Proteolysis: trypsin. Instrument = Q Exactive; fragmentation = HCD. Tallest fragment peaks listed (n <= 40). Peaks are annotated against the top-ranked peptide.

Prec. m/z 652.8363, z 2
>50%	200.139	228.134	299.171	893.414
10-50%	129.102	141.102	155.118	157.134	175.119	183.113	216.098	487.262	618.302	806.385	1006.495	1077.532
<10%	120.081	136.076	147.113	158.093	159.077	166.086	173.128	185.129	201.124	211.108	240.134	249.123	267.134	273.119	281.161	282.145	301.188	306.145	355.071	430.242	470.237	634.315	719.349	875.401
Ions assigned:
157.134 → internal-IA-CO
158.093 → y1-NH3
159.077 → internal-SA
173.128 → internal-IS-CO
175.119 → y1
183.113 → internal-IS-H2O
185.129 → internal-IA
200.139 → a2
201.124 → internal-IS
211.108 → b2-NH3
228.134 → b2
281.161 → b3-H2O
282.145 → b3-NH3
299.171 → b3
430.242 → y4
470.237 → y5-NH3
487.262 → y5
618.302 → y6
719.349 → y7
806.385 → y8
875.401 → y9-H2O
893.414 → y9
1006.495 → y10
1077.532 → y11
Best candidate: NIAISSTMGPSAR
Match confidence: high, 99%
Molecular formula: C53H93N17O19S
Monoisotopic mass: 1303.6554 Da
Mass error: +2.0 ppm
Intensity explained: 81%
Backbone bonds with an ion: 9 of 12
Order not shown by the fragments: N1-I2, P10-A12